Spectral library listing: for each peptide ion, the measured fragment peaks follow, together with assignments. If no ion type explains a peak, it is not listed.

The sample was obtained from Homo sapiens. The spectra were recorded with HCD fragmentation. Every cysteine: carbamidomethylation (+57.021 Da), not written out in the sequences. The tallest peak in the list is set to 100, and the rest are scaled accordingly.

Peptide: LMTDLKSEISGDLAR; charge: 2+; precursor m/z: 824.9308
175.119 24 y1
201.123 5 int IS
217.081 8 int TD
217.136 39 a2
233.095 4 int MT
242.186 10 int LK
245.131 29 b2
258.145 3 int ISG
330.111 5 int MTD-H2O
330.165 12 int TDL
346.178 5 b3
348.121 13 int MTD
359.239 27 y3
433.212 5 a4
443.194 6 b4-H2O
461.204 24 b4
531.287 6 y5
538.292 12 y10++
546.295 8 a5
574.293 6 b5
594.833 8 y11++
618.319 23 y6
652.346 6 y12++
702.867 11 y13++
731.404 18 y7
768.388 9 y14++
789.421 4 b7
815.922 5 precursor-H2O++
860.446 23 y8
929.469 5 y9-H2O
947.476 100 y9
1075.569 41 y10
1188.650 12 y11
1303.685 11 y12
1386.729 4 y13-H2O
1404.730 16 y13
Confidence: 99%